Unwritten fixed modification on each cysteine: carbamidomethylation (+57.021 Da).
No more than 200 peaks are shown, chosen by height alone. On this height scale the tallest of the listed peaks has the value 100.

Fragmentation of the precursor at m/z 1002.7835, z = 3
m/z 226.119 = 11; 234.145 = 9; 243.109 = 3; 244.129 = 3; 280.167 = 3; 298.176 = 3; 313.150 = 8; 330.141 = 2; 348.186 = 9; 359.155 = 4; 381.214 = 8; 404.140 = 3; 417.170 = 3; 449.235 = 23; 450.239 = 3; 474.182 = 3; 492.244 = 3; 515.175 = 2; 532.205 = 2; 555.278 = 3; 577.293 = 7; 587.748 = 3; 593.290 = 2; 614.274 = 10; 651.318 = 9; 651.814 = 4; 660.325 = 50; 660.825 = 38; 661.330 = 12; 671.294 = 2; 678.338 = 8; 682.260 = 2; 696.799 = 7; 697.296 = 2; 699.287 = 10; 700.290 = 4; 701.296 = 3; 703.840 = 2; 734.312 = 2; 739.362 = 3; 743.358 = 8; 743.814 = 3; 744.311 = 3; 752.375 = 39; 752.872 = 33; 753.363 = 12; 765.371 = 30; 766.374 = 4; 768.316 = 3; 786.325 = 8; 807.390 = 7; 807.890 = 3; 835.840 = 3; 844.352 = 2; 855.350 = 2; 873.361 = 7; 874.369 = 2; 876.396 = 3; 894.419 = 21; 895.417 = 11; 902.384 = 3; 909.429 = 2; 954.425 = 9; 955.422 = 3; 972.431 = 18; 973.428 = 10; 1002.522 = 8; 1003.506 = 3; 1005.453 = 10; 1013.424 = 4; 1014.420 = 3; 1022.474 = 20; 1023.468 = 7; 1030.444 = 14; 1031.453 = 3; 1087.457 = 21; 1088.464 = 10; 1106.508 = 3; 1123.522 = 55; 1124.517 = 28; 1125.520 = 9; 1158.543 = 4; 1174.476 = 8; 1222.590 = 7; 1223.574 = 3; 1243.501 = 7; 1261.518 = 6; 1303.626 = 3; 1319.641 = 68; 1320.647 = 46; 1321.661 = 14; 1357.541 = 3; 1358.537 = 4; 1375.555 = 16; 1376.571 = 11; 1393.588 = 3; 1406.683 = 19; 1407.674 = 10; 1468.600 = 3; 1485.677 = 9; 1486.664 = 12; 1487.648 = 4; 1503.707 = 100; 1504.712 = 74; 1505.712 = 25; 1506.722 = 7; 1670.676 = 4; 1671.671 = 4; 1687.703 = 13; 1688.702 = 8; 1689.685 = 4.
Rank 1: DDDKPQSSVDSSNQPSPVTQESTQTNSK [confident, 99%]
Modified residues: none; Precursor mass error: -1.6 ppm; Intensity explained: 88%; Bonds covered: 22 of 27; Organism: Nezara viridula; Measured neutral mass: 3005.329 Da; Residues the ladder does not order: D1-K4, P5-Q6, S27-K28
Identified fragments:
234.145	y2+ +SK
348.186	y3+ +N
449.235	y4+ +T
577.293	y5+ +Q
678.338	y6+ +T
765.371	y7+ +S
894.419	y8+ +E
1022.474	y9+ +Q
1123.522	y10+ +T
1222.590	y11+ +V
1319.641	y12+ +P
660.325	y12++
1406.683	y13+ +S
703.840	y13++
1503.707	y14+ +P
752.375	y14++
474.182	b4+
699.287	b6+ +PQ
786.325	b7+ +S
873.361	b8+ +S
972.431	b9+ +V
1087.457	b10+ +D
1174.476	b11+ +S
587.748	b11++
1261.518	b12+ +S
1375.555	b13+ +N
1687.703	b16+ +QPS
844.352	b16++
876.396	y8-H2O+
1005.453	y9-NH3+
1106.508	y10-NH3+
651.318	y12-H2O++
743.358	y14-H2O++
807.390	y15-H2O++
682.260	b6-NH3+
768.316	b7-H2O+
855.350	b8-H2O+
954.425	b9-H2O+
1243.501	b12-H2O+
1357.541	b13-H2O+
1358.537	b13-NH3+
1670.676	b16-NH3+
835.840	b16-NH3++
671.294	a6+
226.119	int(PQ)
243.109	int(NQ)
244.129	int(DK)
280.167	int(PVT-H2O)
298.176	int(PVT)
313.150	int(PQS)
330.141	int(SNQ)
359.155	int(DDK)
381.214	int(PSPV)
404.140	int(DSSN)
417.170	int(SSNQ)
555.278	int(PVTQE)
614.274	int(PQSSVD)
450.239	y4+ M+1
651.814	y12-H2O++ M+1
660.825	y12++ M+1
661.330	y12++ M+2
700.290	b6+ M+1
701.296	b6+ M+2
752.872	y14++ M+1
766.374	y7+ M+1
807.890	y15-H2O++ M+1
874.369	b8+ M+1
895.417	y8+ M+1
955.422	b9-H2O+ M+1
973.428	b9+ M+1
1088.464	b10+ M+1
1124.517	y10+ M+1
1125.520	y10+ M+2
1320.647	y12+ M+1
1321.661	y12+ M+2
1407.674	y13+ M+1
1504.712	y14+ M+1
1505.712	y14+ M+2
1506.722	y14+ M+3
1671.671	b16-NH3+ M+1
1688.702	b16+ M+1

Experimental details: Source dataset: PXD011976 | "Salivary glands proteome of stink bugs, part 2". Organism of origin: Nezara viridula. Conditions of this sample: material: salivary glands; sex and stage: mature female; extract: soluble protein extract, trypsin digest. Protein digestion was performed with trypsin. The instrument used was Q Exactive Plus.